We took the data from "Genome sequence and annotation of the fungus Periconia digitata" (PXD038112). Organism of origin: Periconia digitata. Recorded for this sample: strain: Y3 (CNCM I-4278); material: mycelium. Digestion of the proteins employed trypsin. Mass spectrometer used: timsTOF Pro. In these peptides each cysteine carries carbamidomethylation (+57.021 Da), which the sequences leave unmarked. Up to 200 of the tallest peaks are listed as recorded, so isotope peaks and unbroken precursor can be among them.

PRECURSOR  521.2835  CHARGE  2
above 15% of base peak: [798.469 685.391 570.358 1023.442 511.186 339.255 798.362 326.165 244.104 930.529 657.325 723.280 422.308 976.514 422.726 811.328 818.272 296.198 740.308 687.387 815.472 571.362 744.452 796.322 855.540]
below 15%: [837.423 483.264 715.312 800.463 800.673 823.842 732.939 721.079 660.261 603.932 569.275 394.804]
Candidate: GWLDPVVAGK (probable)
Mods: none | Chemical formula: C49H76N12O13 | Theoretical neutral mass: 1040.5655 Da | Share of listed intensity explained: 36% | Bond coverage: 4 of 9 | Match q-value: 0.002 | Taxon: Periconia digitata | Observed mass: 1040.552 Da | Order taken from the database: G1-W2, V6-K10
Peak assignments:
244.10 b2+
296.20 PVV internal
569.28 b5+
570.36 y6+
571.36 y6+ 13C
685.39 y7+
798.47 y8+